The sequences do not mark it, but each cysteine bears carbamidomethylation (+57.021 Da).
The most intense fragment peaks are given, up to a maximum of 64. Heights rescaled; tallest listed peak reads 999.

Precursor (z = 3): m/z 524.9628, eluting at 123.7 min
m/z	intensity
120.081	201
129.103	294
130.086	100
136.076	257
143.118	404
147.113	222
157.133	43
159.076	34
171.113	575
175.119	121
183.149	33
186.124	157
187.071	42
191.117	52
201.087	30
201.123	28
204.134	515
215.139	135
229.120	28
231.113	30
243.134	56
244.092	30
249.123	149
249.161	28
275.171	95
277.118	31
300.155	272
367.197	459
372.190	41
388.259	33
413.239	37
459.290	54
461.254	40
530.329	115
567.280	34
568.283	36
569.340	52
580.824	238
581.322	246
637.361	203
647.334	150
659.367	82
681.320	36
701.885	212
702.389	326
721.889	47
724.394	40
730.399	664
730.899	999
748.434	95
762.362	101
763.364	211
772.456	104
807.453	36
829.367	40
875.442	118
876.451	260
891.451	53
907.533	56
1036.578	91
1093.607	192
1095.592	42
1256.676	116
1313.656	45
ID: LGELLRPLNAEYGK
Probability correct: 50%
Close rivals: LGEILRPLNAEYGK (confidence 50%)
The sequence fits with Ile and with Leu.
Observed mass: 1571.867 Da
Peak labels (best match): 129.103 -> y1-18 | 130.086 -> y1-17 | 136.076 -> imm. Y | 143.118 -> a2 | 147.113 -> y1 | 159.076 -> int GE-28 | 171.113 -> b2 | 186.124 -> y2-18 | 187.071 -> int GE | 201.087 -> int AE | 204.134 -> y2 | 215.139 -> int EL-28 | 243.134 -> int EL | 300.155 -> b3 | 367.197 -> y3 | 413.239 -> b4 | 567.280 -> y5 | 580.824 -> y10(2+) | 581.322 -> y10(2+) 13C | 637.361 -> y11(2+) | 681.320 -> y6 | 701.885 -> y12(2+) | 702.389 -> y12(2+) 13C | 721.889 -> y13-17(2+) | 730.399 -> y13(2+) | 730.899 -> y13(2+) 13C | 891.451 -> y8

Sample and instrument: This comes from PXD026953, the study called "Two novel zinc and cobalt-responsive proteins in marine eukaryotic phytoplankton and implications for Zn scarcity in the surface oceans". Conditions of this sample: organism: Thalassiosira pseudonana; strain: CCMP1335; material: whole cells; treatment: zinc added (no cobalt); time: log phase; medium: EDTA-buffered trace metal seawater medium. The digestion used trypsin. The mass spectrometer used for acquisition was Q Exactive.